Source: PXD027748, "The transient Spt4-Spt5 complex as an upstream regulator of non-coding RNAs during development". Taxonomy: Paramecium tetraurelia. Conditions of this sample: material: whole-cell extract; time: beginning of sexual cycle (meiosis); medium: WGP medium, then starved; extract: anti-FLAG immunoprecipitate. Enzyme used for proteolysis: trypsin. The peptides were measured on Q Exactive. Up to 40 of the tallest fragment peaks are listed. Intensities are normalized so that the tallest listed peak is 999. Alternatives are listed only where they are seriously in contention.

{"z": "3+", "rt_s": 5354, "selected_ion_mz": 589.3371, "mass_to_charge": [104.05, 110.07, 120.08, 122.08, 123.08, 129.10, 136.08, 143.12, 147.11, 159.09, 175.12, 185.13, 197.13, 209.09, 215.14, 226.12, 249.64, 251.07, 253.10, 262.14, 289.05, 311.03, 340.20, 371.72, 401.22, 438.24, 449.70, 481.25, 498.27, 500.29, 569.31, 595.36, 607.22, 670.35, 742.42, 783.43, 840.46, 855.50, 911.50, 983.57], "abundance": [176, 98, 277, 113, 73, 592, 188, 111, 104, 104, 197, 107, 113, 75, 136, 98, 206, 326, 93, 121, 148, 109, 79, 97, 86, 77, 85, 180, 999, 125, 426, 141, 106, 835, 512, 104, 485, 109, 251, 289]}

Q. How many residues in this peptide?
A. 17 residues long.

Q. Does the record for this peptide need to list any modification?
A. No modifications to list.

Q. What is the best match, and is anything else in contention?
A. NKPVVGFIAGITAPPER
Match confidence: firm, 99%
Runners-up: none close

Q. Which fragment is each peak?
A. y4 (498.27), y6 (670.35), b7 (742.42), y8 (840.46), y5 (569.31), b10 (983.57), Imm-F (120.08), y9 (911.50), y4++ (249.64), y1 (175.12), y4-NH3 (481.25), b6 (595.36), int. IT (215.14), int. PVVGF (500.29), int. PV (197.13), b8 (855.50), y7 (783.43), b2-NH3 (226.12), b7++ (371.72), y3 (401.22), b3 (340.20)